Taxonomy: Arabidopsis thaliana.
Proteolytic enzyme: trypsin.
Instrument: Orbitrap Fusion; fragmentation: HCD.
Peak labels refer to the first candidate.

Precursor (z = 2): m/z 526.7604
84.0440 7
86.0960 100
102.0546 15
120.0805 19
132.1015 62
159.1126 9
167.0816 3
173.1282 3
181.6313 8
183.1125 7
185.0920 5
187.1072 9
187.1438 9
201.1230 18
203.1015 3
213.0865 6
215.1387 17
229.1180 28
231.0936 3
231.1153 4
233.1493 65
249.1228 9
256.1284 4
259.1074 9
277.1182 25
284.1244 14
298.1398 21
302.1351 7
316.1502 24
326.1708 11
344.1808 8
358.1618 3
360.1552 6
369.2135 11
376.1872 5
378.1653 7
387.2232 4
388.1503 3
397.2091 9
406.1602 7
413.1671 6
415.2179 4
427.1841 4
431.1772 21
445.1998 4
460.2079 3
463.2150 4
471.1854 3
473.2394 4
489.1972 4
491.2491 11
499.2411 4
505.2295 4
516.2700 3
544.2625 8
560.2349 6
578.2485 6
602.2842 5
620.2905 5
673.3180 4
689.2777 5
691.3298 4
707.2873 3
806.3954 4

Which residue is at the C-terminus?
Leucine or isoleucine, i.e. L/I.

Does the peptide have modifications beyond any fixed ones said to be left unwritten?
No modification to report.

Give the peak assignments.
132.1015 -> y1 +L, 233.1493 -> y2 +T, 229.1180 -> b2 +ID, 316.1502 -> b3 +S, 415.2179 -> b4 +V, 544.2625 -> b5 +E, 691.3298 -> b6 +F, 215.1387 -> y2-H2O, 344.1808 -> y3-H2O, 491.2491 -> y4-H2O, 620.2905 -> y5-H2O, 806.3954 -> y7-H2O, 298.1398 -> b3-H2O, 397.2091 -> b4-H2O, 673.3180 -> b6-H2O, 201.1230 -> a2, 387.2232 -> a4, 159.1126 -> internal SV-CO, 187.1072 -> internal SV, 249.1228 -> internal EF-CO, 259.1074 -> internal EF-H2O, 277.1182 -> internal EF, 284.1244 -> internal DSV-H2O, 302.1351 -> internal DSV, 360.1552 -> internal FET-H2O, 376.1872 -> internal VEF, 378.1653 -> internal FET, 388.1503 -> internal EFE-H2O, 406.1602 -> internal EFE, 431.1772 -> internal DSVE, 463.2150 -> internal SVEF, 505.2295 -> internal VEFE, 84.0440 -> immonium E-H2O, 86.0960 -> immonium L/I, 102.0546 -> immonium E, 120.0805 -> immonium F

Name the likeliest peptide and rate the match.
IDSVEFETL [99%]